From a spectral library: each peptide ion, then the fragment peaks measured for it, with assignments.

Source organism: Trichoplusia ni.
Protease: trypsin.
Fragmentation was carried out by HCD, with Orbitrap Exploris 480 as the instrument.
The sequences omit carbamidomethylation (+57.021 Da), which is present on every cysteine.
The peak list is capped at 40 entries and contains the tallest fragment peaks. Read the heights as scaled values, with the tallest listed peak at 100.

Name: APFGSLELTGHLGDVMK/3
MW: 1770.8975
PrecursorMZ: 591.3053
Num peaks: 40
120.082 74 Imm-F
129.103 43 y1-H2O
130.087 36 y1-NH3
141.103 100 a2
147.114 63 y1
169.098 72 b2
173.129 12
205.098 19 int. FG
217.135 78 int. PF-CO
240.136 20
243.136 13 int. LE
245.130 19 int. PF
278.155 36 y2
292.131 28 int. FGS
302.152 13 int. PFG
377.224 32 y3
400.213 12 y7 2+
479.247 19 y9 2+
520.267 12
535.791 17 y10 2+
549.273 40 y5
567.631 38 y16 3+
600.311 15 y11 2+
631.312 14 int. PFGSLE
656.856 12 y12 2+
662.359 39 y6
662.836 29
698.358 17 b14 2+
700.371 13 y13 2+
728.882 56 y14 2+
793.418 15 y15-H2O 2+
799.419 25 y7
802.416 36 y15 2+
856.440 53 y8
957.489 78 y9
1070.575 47 y10
1080.537 15
1181.603 12 y11-H2O
1199.616 37 y11
1227.609 14
Match probability: 0.99

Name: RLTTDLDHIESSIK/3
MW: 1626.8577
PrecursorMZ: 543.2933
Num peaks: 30
129.103 45 y1-H2O
130.087 53 y1-NH3
142.443 10
143.261 9
147.114 50 y1
150.429 8
175.895 8
247.155 8
282.020 9
320.298 8
407.230 21 y7 2+
462.753 25
476.749 100 b8 2+
532.679 9
533.294 22 b9 2+
537.295 17 p-H2O 3+
563.308 27 y5
587.319 49 b5
597.816 32 b10 2+
632.325 23 b11-H2O 2+
641.331 13 b11 2+
647.820 9
666.837 31
675.842 23 b12-H2O 2+
676.396 17 y6
684.857 13
705.377 11
815.430 84 b7
952.496 27 b8
1065.563 9
Match probability: 0.99

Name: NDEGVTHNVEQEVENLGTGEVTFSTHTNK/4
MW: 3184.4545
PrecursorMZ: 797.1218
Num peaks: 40
120.082 28 Imm-F
129.103 19 y1-H2O
184.074 19
200.141 20
201.125 18 int. VT
202.084 32 a2
229.120 21 int. VE
230.078 66 b2
240.100 16 int. EQ-H2O
244.095 24 int. EN
258.111 33 int. EQ
261.158 16 y2
343.164 16 int. NVE
359.121 22 b3
362.207 20 y3
499.266 26 y4
610.805 16 y11 2+
612.277 18 b11 2+
676.794 37 b12 2+
680.836 17 y13-H2O 2+
687.349 52 y6
689.839 42 y13 2+
737.370 23 y14-H2O 2+
746.383 16 y14 2+
746.883 18 y14 2+ isotope
834.417 47 y7
858.919 19 y16-H2O 2+
917.458 15 y17 2+
935.465 100 y8
966.436 35 b9
994.473 18
1034.532 54 y9
1095.475 55 b10
1220.599 50 y11
1223.547 17 b11
1321.646 23 y12
1352.582 31 b12
1360.665 15 y13-H2O
1378.668 63 y13
1451.652 18 b13
Match probability: 0.99

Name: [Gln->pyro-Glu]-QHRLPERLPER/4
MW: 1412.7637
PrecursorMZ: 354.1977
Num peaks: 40
175.120 28 y1
176.084 5
189.107 35
201.112 5 y3 2+
203.105 23 b3 2+
221.105 25 a2
227.104 5 int. PE
245.650 16
249.100 31 b2
299.505 9 y7 3+
300.834 6 b7 3+
304.164 6 y2
326.442 9 y10 4+
326.693 8 y10 4+ isotope
335.706 16 y5 2+
349.698 9 p-H2O 4+
349.949 5 p-H2O 4+ isotope
363.180 5
383.206 6 y3-H2O
388.174 6 b3-NH3
389.234 38 y9 3+
391.221 10 y6-H2O 2+
400.227 29 y6 2+
401.217 22 y3
405.201 51 b3
430.743 5
434.920 7 y10 3+
440.242 11 y7-NH3 2+
442.233 5 b7-NH3 2+
448.754 100 y7 2+
450.747 8 b7 2+
466.256 5
490.292 6 a4
496.292 6 y4-H2O
505.297 20 y8 2+
514.302 9 y4
518.287 14 b4
694.392 5
722.391 8 int. PERLPE
782.427 6 y6-NH3
Match probability: 0.99

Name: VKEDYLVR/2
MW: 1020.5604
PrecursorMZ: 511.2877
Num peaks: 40
120.082 2
129.103 100
130.087 1
136.077 3 Imm-Y
147.114 2
175.120 11 y1
183.114 3
183.151 2
201.125 3
211.145 2 b2-NH3
228.172 6 b2
234.148 1
240.136 3
256.839 1
257.164 1 y2-NH3
274.189 3 y2
279.100 1 int. DY
286.142 3
357.216 3 b3
373.175 1 int. KED
387.275 3 y3
390.135 1 int. EDY-H2O
392.189 1
408.143 3 int. EDY
453.243 9 y7-NH3 2+
460.274 1
461.756 29 y7 2+
521.229 2 int. EDYL
535.258 1
550.339 22 y4
554.343 1
665.366 23 y5
761.381 1
776.407 5 y6-H2O
777.393 2
794.410 89 y6
804.400 3
905.479 1 y7-NH3
922.507 8 y7
933.489 1
Match probability: 0.99